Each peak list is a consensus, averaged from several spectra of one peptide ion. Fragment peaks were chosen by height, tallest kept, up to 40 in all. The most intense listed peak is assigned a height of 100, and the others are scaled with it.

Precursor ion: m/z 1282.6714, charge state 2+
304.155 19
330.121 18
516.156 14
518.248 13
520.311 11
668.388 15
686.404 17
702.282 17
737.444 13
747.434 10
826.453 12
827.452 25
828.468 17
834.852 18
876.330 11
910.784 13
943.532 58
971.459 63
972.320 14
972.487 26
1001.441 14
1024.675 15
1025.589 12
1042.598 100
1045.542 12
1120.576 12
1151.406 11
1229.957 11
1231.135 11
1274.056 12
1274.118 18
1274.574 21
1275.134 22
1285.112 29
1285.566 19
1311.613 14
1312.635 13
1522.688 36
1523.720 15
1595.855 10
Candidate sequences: {"VVVTSSISAVVPNPGWPAGEVVDER": 0.90}
Molecular formula: C114H182N30O37
Calculated mass: 2563.3282 Da
Intensity explained: 47%
Stretches of unproven order: V1-I7, S8-V10, P12-N13, P14-W16, P17-V21, V22-D23, E24-R25
Identified fragments:
ion	m/z
y2	304.155
y4	518.248
b7-H2O	668.388
b7	686.404
b9-H2O	826.453
b10	943.532
y9	971.459
b11	1042.598
p-NH3^2	1274.118
y12	1311.613
y12 M+1	1312.635
y14	1522.688

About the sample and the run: organism=Zea mays. The data were collected using CID fragmentation.